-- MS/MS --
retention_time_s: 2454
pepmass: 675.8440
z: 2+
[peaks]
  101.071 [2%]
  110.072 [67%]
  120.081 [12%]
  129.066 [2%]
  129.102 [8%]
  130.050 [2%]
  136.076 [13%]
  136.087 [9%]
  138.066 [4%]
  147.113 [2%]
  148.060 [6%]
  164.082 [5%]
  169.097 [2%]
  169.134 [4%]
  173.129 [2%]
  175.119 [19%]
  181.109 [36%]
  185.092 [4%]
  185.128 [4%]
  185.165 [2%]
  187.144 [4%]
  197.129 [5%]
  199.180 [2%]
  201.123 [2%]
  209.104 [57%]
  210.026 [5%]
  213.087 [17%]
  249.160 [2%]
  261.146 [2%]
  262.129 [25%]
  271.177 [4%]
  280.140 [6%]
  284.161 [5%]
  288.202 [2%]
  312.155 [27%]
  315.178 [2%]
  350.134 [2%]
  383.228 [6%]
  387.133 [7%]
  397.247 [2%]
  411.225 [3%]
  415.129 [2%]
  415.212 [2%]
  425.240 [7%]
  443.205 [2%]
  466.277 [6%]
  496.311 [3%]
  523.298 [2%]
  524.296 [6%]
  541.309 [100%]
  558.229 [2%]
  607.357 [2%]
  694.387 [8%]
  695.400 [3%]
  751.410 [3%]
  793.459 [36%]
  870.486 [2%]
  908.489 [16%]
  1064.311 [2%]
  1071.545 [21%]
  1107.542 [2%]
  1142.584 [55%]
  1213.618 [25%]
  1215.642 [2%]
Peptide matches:
- HAAYDVSFATIR, 99%
Theoretical neutral mass: 1349.6728 Da
Mass error: +0.5 ppm
Share of listed intensity explained: 59%
Bonds covered: 9 of 11
Protein match: Signal transducer and activator of transcription 1 (Stat1, P42225)
Termini: one end was not made by the enzyme
Stretches of unproven order: F8-T10
Peak annotations: [(175.12, "y1 +R"), (288.20, "y2 +I"), (607.36, "y5 +FAT"), (694.39, "y6 +S"), (793.46, "y7 +V"), (908.49, "y8 +D"), (1071.55, "y9 +Y"), (1142.58, "y10 +A"), (1213.62, "y11 +A"), (209.10, "b2 +HA"), (280.14, "b3 +A"), (443.21, "b4 +Y"), (558.23, "b5 +D"), (271.18, "y2-NH3"), (262.13, "b3-H2O"), (181.11, "a2"), (350.13, "internal-AYD"), (110.07, "imm H"), (120.08, "imm F"), (136.08, "imm Y")]

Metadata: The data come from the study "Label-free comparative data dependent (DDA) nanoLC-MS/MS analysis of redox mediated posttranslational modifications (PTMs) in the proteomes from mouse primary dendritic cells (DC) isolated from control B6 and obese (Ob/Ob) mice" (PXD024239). The biological source of the sample is Mus musculus. enzyme=trypsin. MS used: Q Exactive HF.